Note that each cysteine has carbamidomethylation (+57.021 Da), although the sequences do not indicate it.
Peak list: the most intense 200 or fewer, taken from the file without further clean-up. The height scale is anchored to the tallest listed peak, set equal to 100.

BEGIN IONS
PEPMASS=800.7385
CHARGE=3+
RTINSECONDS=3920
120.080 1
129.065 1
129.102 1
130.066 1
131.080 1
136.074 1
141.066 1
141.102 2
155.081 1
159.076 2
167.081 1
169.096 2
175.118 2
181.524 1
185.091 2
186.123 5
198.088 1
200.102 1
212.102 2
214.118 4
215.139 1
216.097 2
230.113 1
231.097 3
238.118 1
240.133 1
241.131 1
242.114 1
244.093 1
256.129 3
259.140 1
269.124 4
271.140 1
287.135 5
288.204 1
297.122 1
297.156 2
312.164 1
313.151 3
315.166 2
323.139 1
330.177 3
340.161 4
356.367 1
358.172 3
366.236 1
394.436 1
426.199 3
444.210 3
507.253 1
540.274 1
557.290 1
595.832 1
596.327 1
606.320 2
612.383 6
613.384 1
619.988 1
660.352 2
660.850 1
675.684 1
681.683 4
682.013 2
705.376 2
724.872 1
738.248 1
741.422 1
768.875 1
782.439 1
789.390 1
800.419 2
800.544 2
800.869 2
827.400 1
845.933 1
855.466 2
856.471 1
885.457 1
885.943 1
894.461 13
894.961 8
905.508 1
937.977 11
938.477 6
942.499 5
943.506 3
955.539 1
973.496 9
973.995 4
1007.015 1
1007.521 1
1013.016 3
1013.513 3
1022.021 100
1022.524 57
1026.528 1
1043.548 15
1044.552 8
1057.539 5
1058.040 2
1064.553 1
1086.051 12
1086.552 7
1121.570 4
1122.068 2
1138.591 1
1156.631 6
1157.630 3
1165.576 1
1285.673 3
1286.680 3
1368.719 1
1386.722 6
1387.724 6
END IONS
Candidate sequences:
  ASAGAPASPLEEERESLVVASSSR, 0.99
Theoretical neutral mass: 2399.1928 Da
Backbone bonds with an ion: 16 of 23
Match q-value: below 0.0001
Taxon: Toxoplasma gondii
Precursor neutral mass: 2399.194 Da
Order not shown by the fragments: A1-S2, R14-E15, S16-V18, A20-S23
Marked peaks:
175.118 y(1)+
507.253 y(5)+
606.320 y(6)+
905.508 y(9)+
595.832 y(11)++
660.352 y(12)++
724.872 y(13)++
789.390 y(14)++
845.933 y(15)++
894.461 y(16)++
937.977 y(17)++
973.496 y(18)++
1022.021 y(19)++
1057.539 y(20)++
1086.051 y(21)++
1121.570 y(22)++
159.076 b(2)+
230.113 b(3)+
287.135 b(4)+
358.172 b(5)+
885.457 y(16)-H2O++
885.943 y(16)-NH3++
1013.016 y(19)-H2O++
141.066 b(2)-H2O+
212.102 b(3)-H2O+
269.124 b(4)-H2O+
340.161 b(5)-H2O+
131.080 a(2)+
259.140 a(4)+
330.177 a(5)+
129.065 int. AG
141.102 int. AP-CO
167.081 int. SP-H2O
169.096 int. AP
185.091 int. SP
198.088 int. SAG-H2O
200.102 int. AGA
216.097 int. SAG
238.118 int. PAS-H2O
240.133 int. APA
256.129 int. PAS
297.156 int. AGAP
660.850 y(12)++ isotope
894.961 y(16)++ isotope
938.477 y(17)++ isotope
973.995 y(18)++ isotope
1013.513 y(19)-H2O++ isotope
1022.524 y(19)++ isotope
1058.040 y(20)++ isotope
1086.552 y(21)++ isotope
1122.068 y(22)++ isotope
Looks chimeric with: NVTEITSNEPNLLR (2+, m/z 800.42): b(2)+ 214.118, y(2)+ 288.204, b(3)+ 315.166, b(4)+ 444.210, b(5)+ 557.290, y(5)+ 612.383, y(6)+ 741.422, y(7)+ 855.466, y(8)+ 942.499, y(9)+ 1043.548, y(10)+ 1156.631, y(11)+ 1285.673, y(12)+ 1386.722

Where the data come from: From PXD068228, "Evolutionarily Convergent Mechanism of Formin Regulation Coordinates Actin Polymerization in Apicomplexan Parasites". This one is from Toxoplasma gondii ME49. The sample: strain: ME49; extract: in-gel tryptic digest. Proteins were cut into peptides with trypsin. Source instrument: Orbitrap Eclipse.